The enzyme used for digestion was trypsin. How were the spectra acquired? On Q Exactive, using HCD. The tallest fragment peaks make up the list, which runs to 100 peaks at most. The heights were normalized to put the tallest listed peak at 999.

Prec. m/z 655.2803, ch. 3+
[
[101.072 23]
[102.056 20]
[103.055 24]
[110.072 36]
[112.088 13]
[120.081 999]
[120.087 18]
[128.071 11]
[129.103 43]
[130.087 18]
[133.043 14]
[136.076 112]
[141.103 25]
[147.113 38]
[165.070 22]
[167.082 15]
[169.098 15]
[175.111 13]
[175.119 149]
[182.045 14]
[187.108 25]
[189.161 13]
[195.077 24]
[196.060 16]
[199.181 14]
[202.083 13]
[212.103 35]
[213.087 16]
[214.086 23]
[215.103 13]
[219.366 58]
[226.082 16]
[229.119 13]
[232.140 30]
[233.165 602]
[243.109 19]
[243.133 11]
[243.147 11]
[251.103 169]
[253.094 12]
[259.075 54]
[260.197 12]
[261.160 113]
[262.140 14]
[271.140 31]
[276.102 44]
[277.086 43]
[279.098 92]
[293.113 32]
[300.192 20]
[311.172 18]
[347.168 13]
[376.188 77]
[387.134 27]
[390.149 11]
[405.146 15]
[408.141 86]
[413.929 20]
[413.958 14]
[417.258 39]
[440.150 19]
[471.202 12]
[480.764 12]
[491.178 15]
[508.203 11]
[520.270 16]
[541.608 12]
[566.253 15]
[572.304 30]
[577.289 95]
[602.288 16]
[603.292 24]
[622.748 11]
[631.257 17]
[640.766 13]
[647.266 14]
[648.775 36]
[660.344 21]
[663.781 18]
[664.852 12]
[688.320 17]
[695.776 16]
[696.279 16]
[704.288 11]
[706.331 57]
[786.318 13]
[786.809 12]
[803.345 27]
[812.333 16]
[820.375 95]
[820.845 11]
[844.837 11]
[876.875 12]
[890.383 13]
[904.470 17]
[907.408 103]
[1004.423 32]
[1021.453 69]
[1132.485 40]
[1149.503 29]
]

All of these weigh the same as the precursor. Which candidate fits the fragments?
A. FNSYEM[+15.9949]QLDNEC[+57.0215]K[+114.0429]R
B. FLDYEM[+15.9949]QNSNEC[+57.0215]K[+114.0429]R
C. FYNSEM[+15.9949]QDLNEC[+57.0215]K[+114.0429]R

Answer: B
Matched b and y ion counts: 5 for A, 11 for B and 5 for C.

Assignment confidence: 99%
Interpreted peaks: immonium Q at 101.072, immonium E at 102.056, immonium R-NH3 at 112.088, immonium F at 120.081, immonium C(cam) at 133.043, immonium Y at 136.076, y1 at 175.119, int(NS) at 202.083, int(LD) at 229.119, a2 at 233.165, int(QN) at 243.109, b2-H2O at 243.147, int(DY-CO) at 251.103, int(EM[+15.9949]-H2O) at 259.075, b2 at 261.160, int(M[+15.9949]Q) at 276.102, int(EM[+15.9949]) at 277.086, int(DY) at 279.098, int(YE) at 293.113, b3 at 376.188, int(EM[+15.9949]Q-H2O) at 387.134, int(EM[+15.9949]Q) at 405.146, int(DYE) at 408.141, y2 at 417.258, int(YEM[+15.9949]) at 440.150, y8-H2O++ at 566.253, y3 at 577.289, y9++ at 648.775, y4-H2O at 688.320, y10-H2O++ at 704.288, y4 at 706.331, y11-NH3++ at 786.318, y5-NH3 at 803.345, y5 at 820.375, y6-NH3 at 890.383, y6 at 907.408, y7-NH3 at 1004.423, y7 at 1021.453, y8-NH3 at 1132.485, y8 at 1149.503